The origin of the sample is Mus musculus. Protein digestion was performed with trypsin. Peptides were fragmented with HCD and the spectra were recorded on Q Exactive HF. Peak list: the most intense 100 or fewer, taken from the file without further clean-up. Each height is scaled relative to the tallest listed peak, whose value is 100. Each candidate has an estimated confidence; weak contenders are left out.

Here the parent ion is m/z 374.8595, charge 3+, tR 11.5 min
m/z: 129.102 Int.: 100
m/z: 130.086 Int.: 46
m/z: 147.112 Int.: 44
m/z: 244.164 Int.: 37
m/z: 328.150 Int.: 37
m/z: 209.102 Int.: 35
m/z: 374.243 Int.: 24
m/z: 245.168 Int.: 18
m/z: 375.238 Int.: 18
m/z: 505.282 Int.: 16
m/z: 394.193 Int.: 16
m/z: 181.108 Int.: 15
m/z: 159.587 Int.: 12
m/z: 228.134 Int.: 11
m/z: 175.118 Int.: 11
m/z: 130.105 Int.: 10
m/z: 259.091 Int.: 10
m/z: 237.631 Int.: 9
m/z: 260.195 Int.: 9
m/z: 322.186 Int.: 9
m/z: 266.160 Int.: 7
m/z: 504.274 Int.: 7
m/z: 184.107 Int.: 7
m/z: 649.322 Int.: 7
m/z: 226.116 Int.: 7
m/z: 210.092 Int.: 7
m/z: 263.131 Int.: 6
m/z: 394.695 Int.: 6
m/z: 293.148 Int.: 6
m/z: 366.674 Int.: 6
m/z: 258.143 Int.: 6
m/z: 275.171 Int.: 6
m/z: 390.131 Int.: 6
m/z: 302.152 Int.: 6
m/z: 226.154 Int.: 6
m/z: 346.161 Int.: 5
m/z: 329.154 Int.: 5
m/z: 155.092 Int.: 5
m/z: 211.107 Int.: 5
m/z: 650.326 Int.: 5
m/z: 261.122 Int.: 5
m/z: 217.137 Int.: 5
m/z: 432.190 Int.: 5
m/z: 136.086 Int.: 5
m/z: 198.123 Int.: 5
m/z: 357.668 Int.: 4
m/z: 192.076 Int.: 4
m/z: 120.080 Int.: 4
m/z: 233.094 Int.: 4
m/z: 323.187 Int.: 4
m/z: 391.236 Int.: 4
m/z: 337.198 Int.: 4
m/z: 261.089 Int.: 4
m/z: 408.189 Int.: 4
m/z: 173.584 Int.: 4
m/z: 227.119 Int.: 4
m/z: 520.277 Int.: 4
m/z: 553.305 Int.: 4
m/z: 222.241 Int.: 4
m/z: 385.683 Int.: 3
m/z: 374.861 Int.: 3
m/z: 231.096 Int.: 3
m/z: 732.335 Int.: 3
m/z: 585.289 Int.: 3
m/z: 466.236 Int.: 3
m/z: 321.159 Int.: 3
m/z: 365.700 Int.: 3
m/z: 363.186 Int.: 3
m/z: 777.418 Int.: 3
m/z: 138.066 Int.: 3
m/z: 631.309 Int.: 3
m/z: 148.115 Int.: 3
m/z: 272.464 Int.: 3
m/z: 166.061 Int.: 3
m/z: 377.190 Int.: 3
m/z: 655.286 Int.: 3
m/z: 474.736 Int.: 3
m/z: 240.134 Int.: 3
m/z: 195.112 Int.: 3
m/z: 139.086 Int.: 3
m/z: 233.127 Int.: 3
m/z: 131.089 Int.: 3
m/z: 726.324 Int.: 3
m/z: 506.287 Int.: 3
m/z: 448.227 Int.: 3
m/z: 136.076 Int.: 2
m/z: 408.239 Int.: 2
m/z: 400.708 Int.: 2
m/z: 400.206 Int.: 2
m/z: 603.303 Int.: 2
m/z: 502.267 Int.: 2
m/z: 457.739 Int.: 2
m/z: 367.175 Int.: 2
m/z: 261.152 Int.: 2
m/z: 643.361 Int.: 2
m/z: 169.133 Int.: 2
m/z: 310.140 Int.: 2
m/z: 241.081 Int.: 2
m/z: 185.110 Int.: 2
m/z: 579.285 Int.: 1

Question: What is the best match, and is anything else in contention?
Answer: HAHKEEMIK (confidence 99%)

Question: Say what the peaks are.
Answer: 129.10 -> y1-H2O, 130.09 -> y1-NH3, 130.11 -> y1-H2O+i, 131.09 -> y1-NH3+i, 147.11 -> y1, 148.12 -> y1+i, 173.58 -> b3(2+), 181.11 -> a2, 209.10 -> b2, 237.63 -> b4(2+), 260.20 -> y2, 293.15 -> b5-H2O(2+), 302.15 -> b5(2+), 328.15 -> b3-H2O, 329.15 -> b3-H2O+i, 337.20 -> int AHK, 346.16 -> b3, 357.67 -> b6-H2O(2+), 366.67 -> b6(2+), 367.18 -> b6(2+)+i, 374.86 -> precursor(3+), 390.13 -> int EEM, 391.24 -> y3, 432.19 -> b7(2+), 457.74 -> y7(2+), 466.24 -> int AHKE, 502.27 -> y4-H2O, 520.28 -> y4, 585.29 -> b5-H2O, 603.30 -> b5, 631.31 -> y5-H2O, 649.32 -> y5, 650.33 -> y5+i, 732.34 -> b6, 777.42 -> y6

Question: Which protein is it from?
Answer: Cytokine-like nuclear factor N-PAC (Glyr1, Q922P9), residues 64 to 72.